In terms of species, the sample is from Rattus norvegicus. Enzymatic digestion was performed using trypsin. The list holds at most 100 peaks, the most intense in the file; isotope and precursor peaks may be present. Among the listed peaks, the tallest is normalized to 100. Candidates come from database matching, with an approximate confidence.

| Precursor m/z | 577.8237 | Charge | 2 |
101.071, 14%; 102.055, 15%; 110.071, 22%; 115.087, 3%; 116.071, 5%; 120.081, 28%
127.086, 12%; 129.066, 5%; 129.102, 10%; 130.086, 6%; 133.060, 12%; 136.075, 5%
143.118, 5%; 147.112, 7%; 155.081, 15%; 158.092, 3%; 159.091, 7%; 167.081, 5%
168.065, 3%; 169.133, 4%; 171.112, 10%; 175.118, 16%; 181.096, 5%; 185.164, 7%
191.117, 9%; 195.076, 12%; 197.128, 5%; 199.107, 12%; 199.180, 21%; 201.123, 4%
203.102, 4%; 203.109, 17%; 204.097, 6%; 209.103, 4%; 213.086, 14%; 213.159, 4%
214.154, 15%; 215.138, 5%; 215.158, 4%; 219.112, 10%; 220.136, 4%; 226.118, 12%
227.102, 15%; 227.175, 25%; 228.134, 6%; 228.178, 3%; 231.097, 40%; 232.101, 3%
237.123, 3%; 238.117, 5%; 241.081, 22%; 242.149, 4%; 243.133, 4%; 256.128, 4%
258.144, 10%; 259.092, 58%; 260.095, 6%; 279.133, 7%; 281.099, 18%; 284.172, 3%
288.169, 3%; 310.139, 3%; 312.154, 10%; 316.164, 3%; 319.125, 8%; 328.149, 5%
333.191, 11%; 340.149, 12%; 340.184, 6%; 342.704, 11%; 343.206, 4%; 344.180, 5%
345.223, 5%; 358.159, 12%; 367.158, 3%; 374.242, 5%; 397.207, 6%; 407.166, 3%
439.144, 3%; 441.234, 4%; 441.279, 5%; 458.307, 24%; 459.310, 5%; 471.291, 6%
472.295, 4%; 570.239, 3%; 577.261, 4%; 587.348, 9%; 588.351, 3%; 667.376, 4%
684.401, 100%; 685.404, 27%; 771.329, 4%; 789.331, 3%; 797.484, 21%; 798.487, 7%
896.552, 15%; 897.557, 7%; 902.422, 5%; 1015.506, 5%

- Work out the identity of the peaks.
  y1 175.118, y3 345.223, y4 458.307, y5 587.348, y6 684.401, y6++ 342.704, y7 797.484, y8 896.552, b2 259.092, b3 358.159, y1-NH3 158.092, y4-NH3 441.279, y6-NH3 667.376, b2-H2O 241.081, b3-H2O 340.149, a1 102.055, a2 231.097, int LPE 340.184, int PELG 397.207, a2 M+1 232.101, b2 M+1 260.095, y6++ M+1 343.206, y4 M+1 459.310, y5 M+1 588.351, y6 M+1 685.404, y7 M+1 798.487, y8 M+1 897.557

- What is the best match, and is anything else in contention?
  1) EEVLPELGIR, 0.99

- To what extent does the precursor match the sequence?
  Against the calculated m/z of 577.8244, the error is -1.2 ppm.

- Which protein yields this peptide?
  Serine protease inhibitor A3K (Serpina3k, P05545), residues 321 to 330; it is shared, with other genes numbering 2.

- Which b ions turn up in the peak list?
  b2 and b3.

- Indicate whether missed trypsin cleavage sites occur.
  None were missed.